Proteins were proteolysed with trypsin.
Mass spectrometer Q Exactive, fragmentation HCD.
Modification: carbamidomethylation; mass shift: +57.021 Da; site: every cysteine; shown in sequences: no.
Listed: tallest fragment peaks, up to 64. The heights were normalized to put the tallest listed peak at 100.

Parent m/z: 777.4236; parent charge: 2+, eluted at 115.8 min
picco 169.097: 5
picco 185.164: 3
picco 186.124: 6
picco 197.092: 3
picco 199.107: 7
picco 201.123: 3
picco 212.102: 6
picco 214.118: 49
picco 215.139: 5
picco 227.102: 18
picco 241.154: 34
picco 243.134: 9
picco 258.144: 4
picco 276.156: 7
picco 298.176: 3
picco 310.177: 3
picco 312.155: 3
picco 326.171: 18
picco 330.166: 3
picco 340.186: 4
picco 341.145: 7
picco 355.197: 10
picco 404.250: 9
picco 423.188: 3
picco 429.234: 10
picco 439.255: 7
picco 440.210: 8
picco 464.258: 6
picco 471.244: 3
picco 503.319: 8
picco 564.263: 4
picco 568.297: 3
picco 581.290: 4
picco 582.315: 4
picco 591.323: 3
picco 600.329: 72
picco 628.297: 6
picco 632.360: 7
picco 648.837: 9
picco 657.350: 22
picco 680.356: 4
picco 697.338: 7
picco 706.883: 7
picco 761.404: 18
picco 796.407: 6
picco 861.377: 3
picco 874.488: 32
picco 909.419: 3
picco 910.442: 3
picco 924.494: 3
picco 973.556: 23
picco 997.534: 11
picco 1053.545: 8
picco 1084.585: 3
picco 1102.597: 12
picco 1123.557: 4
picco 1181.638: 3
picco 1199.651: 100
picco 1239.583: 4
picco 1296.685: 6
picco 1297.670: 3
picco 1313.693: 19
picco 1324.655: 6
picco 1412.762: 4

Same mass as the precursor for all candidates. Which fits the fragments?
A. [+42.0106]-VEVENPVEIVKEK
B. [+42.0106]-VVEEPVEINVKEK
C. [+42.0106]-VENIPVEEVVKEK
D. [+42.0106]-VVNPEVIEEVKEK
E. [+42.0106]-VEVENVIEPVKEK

D
Match counts for b and y ions: 5 for A, 8 for B, 5 for C, 18 for D and 5 for E.

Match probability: 99%
Interpreted peaks: int VN-CO (186.124); int PE-CO (199.107); int NP (212.102); int VN (214.118); int IE-CO (215.139); int PE (227.102); b2 (241.154); int IE (243.134); y2-H2O (258.144); y2 (276.156); int PEV (326.171); int NPE (341.145); b3 (355.197); y3 (404.250); y7-NH3²⁺ (429.234); int PEVI (439.255); int VNPE (440.210); int EVIE (471.244); y4 (503.319); b5-NH3 (564.263); int PEVIE (568.297); b5 (581.290); y10-H2O²⁺ (591.323); y10²⁺ (600.329); y5 (632.360); y11-NH3²⁺ (648.837); y11²⁺ (657.350); b6 (680.356); int PEVIEE (697.338); y12²⁺ (706.883); y6 (761.404); y7 (874.488); y8 (973.556); y9-H2O (1084.585); y9 (1102.597); y10-H2O (1181.638); y10 (1199.651); y11 (1313.693); y12 (1412.762)